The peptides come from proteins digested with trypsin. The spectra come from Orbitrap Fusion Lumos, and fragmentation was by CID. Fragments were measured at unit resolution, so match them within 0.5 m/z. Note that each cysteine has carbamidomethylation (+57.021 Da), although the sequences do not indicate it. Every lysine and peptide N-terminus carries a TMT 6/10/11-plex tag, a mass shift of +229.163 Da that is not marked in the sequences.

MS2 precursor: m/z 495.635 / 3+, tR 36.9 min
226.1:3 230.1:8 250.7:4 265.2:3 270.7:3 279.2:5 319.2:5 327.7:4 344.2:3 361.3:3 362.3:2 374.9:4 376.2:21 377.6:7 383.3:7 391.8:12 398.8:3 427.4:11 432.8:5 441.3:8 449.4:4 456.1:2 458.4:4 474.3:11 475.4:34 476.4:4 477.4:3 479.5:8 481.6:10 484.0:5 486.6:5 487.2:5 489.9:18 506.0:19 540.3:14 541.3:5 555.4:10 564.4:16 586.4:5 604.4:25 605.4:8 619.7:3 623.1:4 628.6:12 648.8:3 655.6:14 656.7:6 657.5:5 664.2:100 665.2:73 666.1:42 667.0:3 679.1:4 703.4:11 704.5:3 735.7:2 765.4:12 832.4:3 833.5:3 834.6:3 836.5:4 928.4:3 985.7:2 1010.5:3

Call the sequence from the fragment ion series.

Converting the precursor at m/z 495.635 (3+) to neutral mass gives 1483.883 Da.

For the y series, read from the C-terminus and start from water plus a proton (19.018):
y1 376.2: +357.2 = K(+229.16)
y2 475.4: +99.2 = V
y3 604.4: +129.0 = E
y4 703.4: +99.0 = V
y6 928.4: +225.0 = a gap, perhaps P + Q
y7 985.7: +57.3 = G
Between the last y ion and the whole peptide (MH+): 499.2 = a gap, perhaps N + R, after taking off the terminal +229.16

b series from the N-terminal end, starting value H+ (1.007):
b1 344.2: +343.2 = N with the terminal +229.16
b 1010.5: +666.3 = residues not identified by this step
(MH+ - H2O) less the final b ion: 456.4 = a gap, perhaps K(+229.16) + V

Across the two ladders, b 344.2 to the complement of y 985.7: 156.0 = R

These steps get as far as NRG<225.0>VEVK, leaving the gaps open.

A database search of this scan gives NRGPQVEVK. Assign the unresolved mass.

225.0 Da is PQ, whose residues add up to 225.111.
Calculated mass 1483.888 Da; observed 1483.883 Da.

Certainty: 0.99
Explained peaks: b4++ = 327.7 | b1 = 344.2 | y1 = 376.2 | b5++ = 391.8 | b6++ = 441.3 | y2 = 475.4 | y2 isotope = 476.4 | prec-H2O+++ = 489.9 | b7++ = 506.0 | b3-NH3 = 540.3 | b3-NH3 isotope = 541.3 | b8++ = 555.4 | y3-H2O = 586.4 | y3 = 604.4 | y3 isotope = 605.4 | y4 = 703.4 | y4 isotope = 704.5 | b5-NH3 = 765.4 | y6 = 928.4 | y7 = 985.7 | b7 = 1010.5